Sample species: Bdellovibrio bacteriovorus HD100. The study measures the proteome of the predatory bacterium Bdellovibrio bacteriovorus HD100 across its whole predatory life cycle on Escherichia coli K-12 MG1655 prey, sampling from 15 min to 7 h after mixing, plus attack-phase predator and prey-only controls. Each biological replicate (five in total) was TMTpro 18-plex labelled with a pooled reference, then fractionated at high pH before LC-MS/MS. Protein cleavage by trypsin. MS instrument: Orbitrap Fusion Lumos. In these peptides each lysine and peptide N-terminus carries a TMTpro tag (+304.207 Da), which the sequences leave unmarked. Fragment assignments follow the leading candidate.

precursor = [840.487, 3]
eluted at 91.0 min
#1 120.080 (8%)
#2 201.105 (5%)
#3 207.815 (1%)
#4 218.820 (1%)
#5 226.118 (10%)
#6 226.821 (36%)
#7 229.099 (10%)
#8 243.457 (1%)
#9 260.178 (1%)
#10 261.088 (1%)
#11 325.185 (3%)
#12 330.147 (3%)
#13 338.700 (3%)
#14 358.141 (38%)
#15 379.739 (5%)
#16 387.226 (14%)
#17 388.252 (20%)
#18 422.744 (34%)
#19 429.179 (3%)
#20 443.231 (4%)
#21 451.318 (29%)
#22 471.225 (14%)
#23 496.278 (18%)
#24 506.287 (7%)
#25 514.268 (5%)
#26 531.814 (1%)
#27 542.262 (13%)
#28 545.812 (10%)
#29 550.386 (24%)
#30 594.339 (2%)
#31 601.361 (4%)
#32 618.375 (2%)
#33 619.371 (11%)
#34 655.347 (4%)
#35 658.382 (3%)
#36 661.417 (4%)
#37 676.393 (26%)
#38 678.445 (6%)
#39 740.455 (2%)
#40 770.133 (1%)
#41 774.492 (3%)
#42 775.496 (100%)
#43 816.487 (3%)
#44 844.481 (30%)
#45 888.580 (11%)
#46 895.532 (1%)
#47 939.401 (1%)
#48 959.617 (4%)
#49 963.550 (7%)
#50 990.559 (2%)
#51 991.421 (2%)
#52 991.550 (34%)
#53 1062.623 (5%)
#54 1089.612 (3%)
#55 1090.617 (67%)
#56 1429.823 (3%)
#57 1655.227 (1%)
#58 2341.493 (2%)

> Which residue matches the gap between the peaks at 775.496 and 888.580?
gap=113.084; residue=leucine or isoleucine (L/I); residue mass=113.084

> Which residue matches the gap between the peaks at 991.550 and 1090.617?
The gap comes to 99.067. The residue that fits is valine (V), residue mass 99.068.

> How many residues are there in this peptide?
Residue count: 19.

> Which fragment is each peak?
ion	m/z
y1	451.318
y2	550.386
y3	678.445
y4	775.496
y4^2	388.252
y5	888.580
y6	959.617
y10	1429.823
b3	506.287
b4	619.371
b5	676.393
b7	844.481
b8	991.550
b9	1090.617
y3-17	661.417
y4-17^2	379.739
b4-18	601.361
b5-18	658.382
a7	816.487
a8	963.550
a9	1062.623
int PM-28	201.105
int PQ	226.118
int PM	229.099
int ME	261.088
int PQV	325.185
int PME	358.141
int PMEL	471.225
int PMELA	542.262
int PMELAL	655.347
imm. F	120.080

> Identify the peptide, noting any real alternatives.
GGSLGPAFVPMELALPQVK
P(correct): 99%
Next best: none in contention

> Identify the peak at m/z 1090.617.
The ion observed at m/z 1090.617 is b9. It represents the first 9 residues (GGSLGPAFV), charge 1+.